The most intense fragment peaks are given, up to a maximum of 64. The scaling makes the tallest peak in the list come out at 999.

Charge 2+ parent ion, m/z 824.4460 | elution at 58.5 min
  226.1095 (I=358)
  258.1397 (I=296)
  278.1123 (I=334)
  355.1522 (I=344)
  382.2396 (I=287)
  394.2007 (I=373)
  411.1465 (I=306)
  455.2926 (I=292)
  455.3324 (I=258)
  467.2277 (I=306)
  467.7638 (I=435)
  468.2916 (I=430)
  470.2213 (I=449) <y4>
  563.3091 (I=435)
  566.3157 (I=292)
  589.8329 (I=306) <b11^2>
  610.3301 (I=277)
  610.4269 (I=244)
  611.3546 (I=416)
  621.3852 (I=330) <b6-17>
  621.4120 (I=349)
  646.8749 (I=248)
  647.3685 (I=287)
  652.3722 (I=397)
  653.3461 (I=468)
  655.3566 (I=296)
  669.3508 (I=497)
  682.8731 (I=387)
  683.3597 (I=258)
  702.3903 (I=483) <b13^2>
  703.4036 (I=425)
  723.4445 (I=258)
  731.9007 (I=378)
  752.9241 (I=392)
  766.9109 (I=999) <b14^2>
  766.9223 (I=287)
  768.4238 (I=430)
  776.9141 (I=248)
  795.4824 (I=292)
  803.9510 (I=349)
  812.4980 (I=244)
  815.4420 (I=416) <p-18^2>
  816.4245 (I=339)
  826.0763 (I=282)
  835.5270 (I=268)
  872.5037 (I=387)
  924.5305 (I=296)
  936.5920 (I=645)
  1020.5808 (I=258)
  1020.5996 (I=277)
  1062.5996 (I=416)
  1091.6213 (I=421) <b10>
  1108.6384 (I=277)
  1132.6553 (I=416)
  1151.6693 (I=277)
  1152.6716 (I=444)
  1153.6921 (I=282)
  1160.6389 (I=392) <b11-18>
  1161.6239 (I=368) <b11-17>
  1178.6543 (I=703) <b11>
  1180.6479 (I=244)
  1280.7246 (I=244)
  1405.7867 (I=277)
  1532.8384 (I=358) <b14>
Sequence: APGKKRPVEQSPQEP, 90%
Measured neutral mass: 1646.877 Da

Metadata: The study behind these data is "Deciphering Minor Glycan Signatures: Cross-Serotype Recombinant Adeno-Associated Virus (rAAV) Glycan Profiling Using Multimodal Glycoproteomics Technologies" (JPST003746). The study profiles minor glycan signatures in recombinant adeno-associated virus preparations across serotypes using lectin microarrays and LC-MS/MS glycoproteomics. Runs compare Urtica dioica lectin (UDA) single-step protein-level enrichment with UDA protein/glycopeptide dual enrichment around Asp-N digestion, on vectors of different serotypes including empty capsids. Recorded for this sample: organism: adeno-associated virus (recombinant vector); material: purified recombinant AAV vector preparation. enzyme=Asp-N. The experiment used timsTOF fleX MALDI-2 as its mass spectrometer.